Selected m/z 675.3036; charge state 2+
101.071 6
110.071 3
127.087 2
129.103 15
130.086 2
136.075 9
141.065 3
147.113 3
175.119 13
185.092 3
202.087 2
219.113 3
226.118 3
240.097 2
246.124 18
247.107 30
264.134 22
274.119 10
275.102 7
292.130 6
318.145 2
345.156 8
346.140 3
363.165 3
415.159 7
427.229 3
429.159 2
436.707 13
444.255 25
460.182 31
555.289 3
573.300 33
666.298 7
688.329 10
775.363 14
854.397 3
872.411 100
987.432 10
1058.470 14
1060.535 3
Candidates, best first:
* QYADPSDEPTAR 99%
Elemental formula: C56H84N16O23 | Calculated monoisotopic mass: 1348.5895 Da | Measured neutral mass: 1348.593 Da | Stretches of unproven order: Q1-Y2, P9-A11
Fragment ions:
101.071 6 a1
110.071 3 none
127.087 2 none
129.103 15 none
130.086 2 none
136.075 9 immonium Y
141.065 3 none
147.113 3 none
175.119 13 y1
185.092 3 internal PS
202.087 2 none
219.113 3 none
226.118 3 none
240.097 2 none
246.124 18 none
247.107 30 none
264.134 22 a2
274.119 10 b2-H2O
275.102 7 b2-NH3
292.130 6 b2
318.145 2 none
345.156 8 b3-H2O
346.140 3 b3-NH3
363.165 3 b3
415.159 7 none
427.229 3 y4-NH3
429.159 2 internal PSDE
436.707 13 y8^2
444.255 25 y4
460.182 31 b4-H2O
555.289 3 y5-H2O
573.300 33 y5
666.298 7 precursor-H2O^2
688.329 10 y6
775.363 14 y7
854.397 3 y8-H2O
872.411 100 y8
987.432 10 y9
1058.470 14 y10
1060.535 3 none

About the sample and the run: Species of origin: Dreissena polymorpha. The proteins were cleaved with trypsin. Acquired on Q Exactive HF.